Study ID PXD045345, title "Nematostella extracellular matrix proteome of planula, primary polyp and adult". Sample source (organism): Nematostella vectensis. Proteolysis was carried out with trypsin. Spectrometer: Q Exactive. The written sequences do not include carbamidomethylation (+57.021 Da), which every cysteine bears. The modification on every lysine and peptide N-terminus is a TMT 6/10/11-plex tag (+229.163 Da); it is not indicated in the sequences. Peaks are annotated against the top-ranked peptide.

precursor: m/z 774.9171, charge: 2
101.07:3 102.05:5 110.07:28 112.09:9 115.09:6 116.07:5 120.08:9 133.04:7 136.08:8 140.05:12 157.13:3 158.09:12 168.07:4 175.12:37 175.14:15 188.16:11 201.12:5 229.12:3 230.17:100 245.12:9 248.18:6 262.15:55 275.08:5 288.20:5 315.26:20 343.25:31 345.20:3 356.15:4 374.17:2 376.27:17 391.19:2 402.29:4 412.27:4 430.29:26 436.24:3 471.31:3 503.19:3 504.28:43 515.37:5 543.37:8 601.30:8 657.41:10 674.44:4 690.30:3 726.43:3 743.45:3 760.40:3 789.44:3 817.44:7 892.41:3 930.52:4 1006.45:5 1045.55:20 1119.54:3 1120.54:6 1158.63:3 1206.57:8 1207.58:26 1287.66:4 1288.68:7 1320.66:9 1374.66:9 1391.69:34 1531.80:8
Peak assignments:
* 175.12 = y1
* 262.15 = y2
* 391.19 = y3
* 504.28 = y4
* 892.41 = y7
* 1006.45 = y8
* 1119.54 = y9
* 1206.57 = y10
* 343.25 = b1
* 430.29 = b2
* 543.37 = b3
* 657.41 = b4
* 817.44 = b5
* 930.52 = b6
* 1045.55 = b7
* 1158.63 = b8
* 1287.66 = b9
* 158.09 = y1-NH3
* 245.12 = y2-NH3
* 374.17 = y3-NH3
* 412.27 = b2-H2O
* 315.26 = a1
* 402.29 = a2
* 515.37 = a3
* 789.44 = a5
* 201.12 = int(SI)
* 229.12 = int(LD)
* 275.08 = int(NC)
* 503.19 = int(NCLD)
* 102.05 = imm. E
* 112.09 = imm. R-NH3
* 133.04 = imm. C(cam)
* 230.17 = whole tag
Candidate sequences:
* LSINCLDIESR - high
Modifications: only the fixed ones
Molecular formula: C62[13C]4H114N17[15N]O22S
Error: +1.0 ppm
Matched intensity: 63%
Backbone bonds with an ion: 10 of 10
Protein match: Nucleoporin Nup43 (NEMVEDRAFT_v1g235867, A7SRW2)
Residues: 346-356
Organism: Nematostella vectensis
Measured neutral mass: 1547.820 Da